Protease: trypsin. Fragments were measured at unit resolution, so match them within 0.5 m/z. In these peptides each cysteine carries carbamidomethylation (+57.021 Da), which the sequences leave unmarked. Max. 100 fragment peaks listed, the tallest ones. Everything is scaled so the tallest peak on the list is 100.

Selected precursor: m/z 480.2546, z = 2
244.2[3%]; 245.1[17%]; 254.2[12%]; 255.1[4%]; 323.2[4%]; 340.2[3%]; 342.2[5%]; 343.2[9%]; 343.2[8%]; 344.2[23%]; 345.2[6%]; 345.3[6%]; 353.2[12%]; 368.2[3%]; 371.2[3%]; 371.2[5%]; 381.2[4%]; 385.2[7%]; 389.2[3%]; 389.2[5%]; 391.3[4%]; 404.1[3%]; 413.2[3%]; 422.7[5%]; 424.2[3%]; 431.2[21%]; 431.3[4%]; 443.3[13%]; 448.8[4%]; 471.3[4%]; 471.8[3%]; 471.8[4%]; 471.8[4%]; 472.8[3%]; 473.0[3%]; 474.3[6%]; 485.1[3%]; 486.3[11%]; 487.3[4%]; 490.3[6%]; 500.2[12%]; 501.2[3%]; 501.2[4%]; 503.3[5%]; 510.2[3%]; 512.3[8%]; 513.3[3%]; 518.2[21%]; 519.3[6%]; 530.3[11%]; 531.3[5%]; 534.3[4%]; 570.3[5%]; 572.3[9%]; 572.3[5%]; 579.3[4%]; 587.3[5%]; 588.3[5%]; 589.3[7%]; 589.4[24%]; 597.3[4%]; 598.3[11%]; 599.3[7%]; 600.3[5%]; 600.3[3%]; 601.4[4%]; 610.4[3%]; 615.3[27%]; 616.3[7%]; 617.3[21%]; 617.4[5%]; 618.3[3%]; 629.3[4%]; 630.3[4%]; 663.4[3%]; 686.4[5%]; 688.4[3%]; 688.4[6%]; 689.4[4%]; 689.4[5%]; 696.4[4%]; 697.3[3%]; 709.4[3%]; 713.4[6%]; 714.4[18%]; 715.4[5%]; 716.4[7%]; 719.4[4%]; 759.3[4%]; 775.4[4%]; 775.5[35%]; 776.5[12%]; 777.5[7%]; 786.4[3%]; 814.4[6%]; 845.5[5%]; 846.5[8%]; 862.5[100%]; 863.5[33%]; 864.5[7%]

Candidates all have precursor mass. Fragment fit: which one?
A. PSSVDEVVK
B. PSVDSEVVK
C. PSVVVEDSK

PSSVDEVVK (A). How many b and y ions match? 12 for A, 8 for B and 3 for C.

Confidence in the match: 99%
Marked peaks:
244.2 → a3
254.2 → b3-H2O
343.2 → a4
353.2 → b4-H2O
371.2 → b4
474.3 → y4
486.3 → b5
487.3 → b5 isotope
572.3 → y5-NH3
589.4 → y5
597.3 → b6-H2O
615.3 → b6
616.3 → b6 isotope
688.4 → y6
696.4 → b7-H2O
714.4 → b7
715.4 → b7 isotope
775.5 → y7
776.5 → y7 isotope
862.5 → y8
863.5 → y8 isotope